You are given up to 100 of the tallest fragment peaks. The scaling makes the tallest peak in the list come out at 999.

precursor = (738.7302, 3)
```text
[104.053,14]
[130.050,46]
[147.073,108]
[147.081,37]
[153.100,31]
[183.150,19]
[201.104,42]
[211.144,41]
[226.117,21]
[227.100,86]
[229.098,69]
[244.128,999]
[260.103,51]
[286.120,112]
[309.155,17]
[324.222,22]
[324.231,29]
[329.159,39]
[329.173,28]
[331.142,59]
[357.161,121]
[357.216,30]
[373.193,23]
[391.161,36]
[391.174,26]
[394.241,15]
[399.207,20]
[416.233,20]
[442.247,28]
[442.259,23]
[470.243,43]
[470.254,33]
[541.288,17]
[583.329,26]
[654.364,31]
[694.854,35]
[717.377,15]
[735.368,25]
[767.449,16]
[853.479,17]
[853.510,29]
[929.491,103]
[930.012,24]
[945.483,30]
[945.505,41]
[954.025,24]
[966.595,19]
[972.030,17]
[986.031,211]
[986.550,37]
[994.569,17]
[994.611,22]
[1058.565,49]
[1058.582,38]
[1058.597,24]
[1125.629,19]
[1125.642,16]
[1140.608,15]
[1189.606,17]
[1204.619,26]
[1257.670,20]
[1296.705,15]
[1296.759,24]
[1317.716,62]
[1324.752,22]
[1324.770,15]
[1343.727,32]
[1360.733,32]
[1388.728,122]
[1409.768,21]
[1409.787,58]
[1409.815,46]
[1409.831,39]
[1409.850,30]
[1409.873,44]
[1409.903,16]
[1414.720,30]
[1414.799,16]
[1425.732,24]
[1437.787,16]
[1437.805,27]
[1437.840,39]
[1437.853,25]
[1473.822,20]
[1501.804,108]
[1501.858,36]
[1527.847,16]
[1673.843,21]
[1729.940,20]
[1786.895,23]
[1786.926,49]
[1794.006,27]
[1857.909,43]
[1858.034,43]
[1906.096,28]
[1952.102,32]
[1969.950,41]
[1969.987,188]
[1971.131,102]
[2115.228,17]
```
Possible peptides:
- KMRM[Oxidation]ATPLLMQALPMGALPQ [70%]
- KM[Oxidation]RMATPLLMQALPMGALPQ [25%]
Localization is not certain.
From protein: HLA class II histocompatibility antigen gamma chain (CD74, P04233)
Measured neutral mass: 2213.169 Da
Peak annotations under the best match: 244.128 (y2), 986.031 (b18²⁺), 1388.728 (b12), 357.161 (int PMGA), 286.120 (int PMG), 1501.804 (b13), 147.073 (y1), 929.491 (b17²⁺), 227.100 (y2-NH3), 229.098 (int PM), 1317.716 (b11), 331.142 (int MQA), 260.103 (int MQ), 1786.926 (b16), 130.050 (y1-NH3), 1857.909 (b17), 470.243 (int PMGAL), 201.104 (int PM-CO), 945.505 (b8), 211.144 (int PL), 1058.582 (b9), 694.854 (b12²⁺), 1360.733 (a12), 654.364 (int PLLMQA), 357.216 (y3), 324.231 (int PLL), 1437.805 (b13-CH4SO), 583.329 (int PLLMQ), 735.368 (b6), 373.193 (int LMQ), 226.117 (y2-H2O), 399.207 (b3-NH3), 416.233 (b3), 1729.940 (b15), 1473.822 (a13), 183.150 (int PL-CO), 1125.629 (b10-CH4SO), 1189.606 (b10), 309.155 (b5-NH3²⁺), 717.377 (b6-H2O), 104.053 (Imm-M)

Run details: The sample under study is from Homo sapiens. Conditions of this sample: run type: fraction series; strain: IHW09023; material: HLA-homozygous B lymphoblastoid cells; medium: RPMI with 15% fetal bovine serum and sodium pyruvate; extract: HLA-DQ-bound peptides (SPVL3 antibody affinity eluate); fraction: RP-HPLC fraction 26. The peptides were not produced by a protease digestion step. Instrument: TripleTOF 5600.